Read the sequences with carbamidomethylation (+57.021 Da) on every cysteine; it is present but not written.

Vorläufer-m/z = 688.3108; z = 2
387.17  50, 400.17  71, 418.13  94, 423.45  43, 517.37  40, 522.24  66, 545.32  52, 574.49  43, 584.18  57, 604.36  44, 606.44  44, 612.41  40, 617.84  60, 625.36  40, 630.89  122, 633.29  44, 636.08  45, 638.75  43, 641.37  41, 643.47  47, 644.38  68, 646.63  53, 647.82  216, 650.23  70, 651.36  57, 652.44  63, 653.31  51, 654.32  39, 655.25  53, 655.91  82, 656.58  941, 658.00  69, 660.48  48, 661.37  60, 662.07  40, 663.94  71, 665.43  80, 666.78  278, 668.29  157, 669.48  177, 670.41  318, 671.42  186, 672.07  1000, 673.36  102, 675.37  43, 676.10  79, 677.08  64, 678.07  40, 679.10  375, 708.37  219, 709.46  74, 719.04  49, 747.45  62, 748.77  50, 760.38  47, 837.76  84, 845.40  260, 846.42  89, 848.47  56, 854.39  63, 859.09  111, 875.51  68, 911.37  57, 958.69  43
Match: (fo)-LM(ox)ELHGEGSSSGK - highly likely
Modifications: formylation on the N-terminus and oxidation on M2; Formula: C55H90N16O23S; Bonds covered: 5 of 12; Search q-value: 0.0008
Fragment assignments: b3-H2O at 400.17, b3 at 418.13, y6 at 522.24, y7-H2O at 633.29, b5-H2O at 650.23, b5 at 668.29, prec-H2O^2+ at 679.10, y8 at 708.37, y8 isotope at 709.46, y9 at 845.40, y9 isotope at 846.42, b7 at 854.39, b8 at 911.37

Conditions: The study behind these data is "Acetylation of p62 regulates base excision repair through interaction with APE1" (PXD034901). Organism: Homo sapiens. Conditions of this sample: material: cells; genotype: Flag-p62 K264Q (acetylation-mimic) expression; treatment: pull-down bait Flag-p62-K264Q; extract: Flag-M2 affinity purification. Digestion was done with trypsin. Instrument = LTQ Orbitrap Elite; fragmentation = CID. Fragment m/z values are accurate only to about 0.5.